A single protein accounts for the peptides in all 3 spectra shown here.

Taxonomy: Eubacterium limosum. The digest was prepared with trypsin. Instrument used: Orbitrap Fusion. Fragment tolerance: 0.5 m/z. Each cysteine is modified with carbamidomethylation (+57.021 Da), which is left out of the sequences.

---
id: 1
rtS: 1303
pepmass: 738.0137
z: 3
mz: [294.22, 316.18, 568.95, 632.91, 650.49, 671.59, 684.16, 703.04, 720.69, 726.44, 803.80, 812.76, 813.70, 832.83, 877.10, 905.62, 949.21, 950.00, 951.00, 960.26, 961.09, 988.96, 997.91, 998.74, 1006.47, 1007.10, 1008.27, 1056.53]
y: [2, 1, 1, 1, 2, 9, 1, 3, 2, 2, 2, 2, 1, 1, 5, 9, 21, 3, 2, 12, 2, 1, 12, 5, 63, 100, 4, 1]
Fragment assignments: 877.10 (y14 2+), 905.62 (y15 2+), 949.21 (y16 2+), 1006.47 (y17 2+), 671.59 (y17 3+), 960.26 (b17 2+), 997.91 (y17-H2O 2+ or y17-NH3 2+)
Ranking:
1) TVDSGEEQTENEKDKVEFK, probability 99%

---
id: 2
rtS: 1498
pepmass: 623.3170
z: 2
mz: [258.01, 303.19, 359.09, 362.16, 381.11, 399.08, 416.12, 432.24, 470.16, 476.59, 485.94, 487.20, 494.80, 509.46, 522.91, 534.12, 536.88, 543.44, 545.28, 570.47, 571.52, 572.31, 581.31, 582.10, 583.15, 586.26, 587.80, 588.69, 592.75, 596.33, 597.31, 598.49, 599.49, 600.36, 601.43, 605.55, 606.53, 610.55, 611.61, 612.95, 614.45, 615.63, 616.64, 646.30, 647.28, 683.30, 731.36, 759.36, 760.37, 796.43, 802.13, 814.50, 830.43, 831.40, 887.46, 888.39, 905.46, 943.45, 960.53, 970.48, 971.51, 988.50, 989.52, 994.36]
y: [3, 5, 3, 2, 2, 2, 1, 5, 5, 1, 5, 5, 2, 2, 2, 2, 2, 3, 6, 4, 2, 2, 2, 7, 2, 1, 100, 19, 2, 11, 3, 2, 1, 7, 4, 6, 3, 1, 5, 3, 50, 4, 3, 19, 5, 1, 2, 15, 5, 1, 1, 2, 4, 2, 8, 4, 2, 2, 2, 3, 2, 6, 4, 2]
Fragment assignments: 303.19 (y2), 432.24 (y3), 545.28 (y4), 646.30 (y5), 759.36 (y6), 830.43 (y7), 887.46 (y8), 988.50 (y9), 494.80 (y9 2+), 258.01 (b2), 359.09 (b3), 487.20 (b5), 600.36 (b6), 943.45 (b9), 970.48 (y9-H2O), 614.45 (p-H2O 2+), 647.28 (y5 13C), 760.37 (y6 13C), 831.40 (y7 13C), 888.39 (y8 13C), 989.52 (y9 13C)
Ranking:
1) CPTGAITLEQR, probability 99%

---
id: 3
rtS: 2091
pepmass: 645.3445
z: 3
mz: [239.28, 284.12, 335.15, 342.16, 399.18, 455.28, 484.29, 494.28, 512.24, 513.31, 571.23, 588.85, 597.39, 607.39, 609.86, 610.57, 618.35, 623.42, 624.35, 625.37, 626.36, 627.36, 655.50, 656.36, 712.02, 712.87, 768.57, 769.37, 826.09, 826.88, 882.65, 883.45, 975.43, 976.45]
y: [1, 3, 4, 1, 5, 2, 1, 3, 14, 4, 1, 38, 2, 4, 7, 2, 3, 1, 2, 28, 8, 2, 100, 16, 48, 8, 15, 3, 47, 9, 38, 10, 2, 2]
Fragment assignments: 335.15 (y2), 655.50 (y11 2+), 712.02 (y12 2+), 768.57 (y13 2+), 826.09 (y14 2+), 882.65 (y15 2+), 588.85 (y15 3+), 284.12 (b3), 399.18 (b4), 512.24 (b5), 625.37 (b6), 494.28 (b5-H2O), 607.39 (b6-H2O), 513.31 (b5 13C), 626.36 (b6 13C)
Ranking:
1) GIIDLIPADQLVHVDCR, probability 99%

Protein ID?
Ion-translocating oxidoreductase complex subunit B (rnfB, A0AAC9QY06).

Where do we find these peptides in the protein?
GIIDLIPADQLVHVDCR (185-201), CPTGAITLEQR (256-266), TVDSGEEQTENEKDKVEFK (324-342).

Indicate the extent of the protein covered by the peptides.
They cover 14% of the protein, 47 of its 347 residues.